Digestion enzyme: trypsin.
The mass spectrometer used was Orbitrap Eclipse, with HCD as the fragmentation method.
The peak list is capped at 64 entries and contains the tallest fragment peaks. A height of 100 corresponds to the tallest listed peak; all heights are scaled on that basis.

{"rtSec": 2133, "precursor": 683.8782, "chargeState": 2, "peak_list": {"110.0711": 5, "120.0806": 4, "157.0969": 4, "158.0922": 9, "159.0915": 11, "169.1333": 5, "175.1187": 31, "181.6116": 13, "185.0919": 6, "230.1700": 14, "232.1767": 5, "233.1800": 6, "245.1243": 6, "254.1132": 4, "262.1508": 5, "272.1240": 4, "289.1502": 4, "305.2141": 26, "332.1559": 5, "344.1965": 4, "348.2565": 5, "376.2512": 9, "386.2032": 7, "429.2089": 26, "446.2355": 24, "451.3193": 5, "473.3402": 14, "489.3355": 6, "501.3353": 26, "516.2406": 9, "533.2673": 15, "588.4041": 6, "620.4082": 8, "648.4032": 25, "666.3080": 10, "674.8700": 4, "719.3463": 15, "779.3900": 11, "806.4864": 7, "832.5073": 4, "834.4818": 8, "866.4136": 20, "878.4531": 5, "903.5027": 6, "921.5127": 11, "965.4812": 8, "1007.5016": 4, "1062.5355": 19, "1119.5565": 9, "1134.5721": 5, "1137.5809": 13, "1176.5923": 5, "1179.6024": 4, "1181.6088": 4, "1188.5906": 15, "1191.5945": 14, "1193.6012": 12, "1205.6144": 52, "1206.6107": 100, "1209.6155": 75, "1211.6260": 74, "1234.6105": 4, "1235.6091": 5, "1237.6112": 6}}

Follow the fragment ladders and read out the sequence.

Precursor m/z 683.8782, charge 2+, neutral mass 1365.742 Da.

y ladder, starting at 19.018 for water plus a proton, read from the C-terminus:
y1 175.1187: +156.1009 = R
y2 262.1508: +87.0321 = S
y4 446.2355: +184.0847 = maybe P + S; order not shown
y5 533.2673: +87.0318 = S
y6 719.3463: +186.0790 = W
y7 866.4136: +147.0673 = F
y8 965.4812: +99.0676 = V
Beyond the last y ion, up to the whole peptide (MH+): 401.27 = P with the terminal +304.21

b series (read from the N-terminus; start 1.007, a proton):
b2 501.3353: +500.3280 = maybe P + V, after taking off the terminal +304.21; order not shown
b3 648.4032: +147.0679 = F
b4 834.4818: +186.0786 = W
b5 921.5127: +87.0309 = S

Reading, N- to C-terminus: [TMTpro]-PVFWS[gap 184.0847]SR (unresolved stretches are given as masses).

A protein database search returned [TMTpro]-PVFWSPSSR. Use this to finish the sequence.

PS accounts for the 184.0847 gap (calc. 184.085).
Total: 1365.737 Da calculated, 1365.742 Da from the precursor.

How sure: 99%
Annotated peaks:
* 175.1187 = y1 +R
* 262.1508 = y2 +S
* 446.2355 = y4 +PS
* 533.2673 = y5 +S
* 719.3463 = y6 +W
* 866.4136 = y7 +F
* 965.4812 = y8 +V
* 501.3353 = b2 +[TMTpro]-PV
* 648.4032 = b3 +F
* 834.4818 = b4 +W
* 921.5127 = b5 +S
* 158.0922 = y1-NH3
* 245.1243 = y2-NH3
* 332.1559 = y3-NH3
* 429.2089 = y4-NH3
* 516.2406 = y5-NH3
* 903.5027 = b5-H2O
* 473.3402 = a2
* 620.4082 = a3
* 806.4864 = a4
* 674.8700 = precursor-H2O^2
* 254.1132 = internal-SPS-H2O
* 272.1240 = internal-SPS
* 120.0806 = Imm-F
* 159.0915 = Imm-W
* 305.2141 = whole tag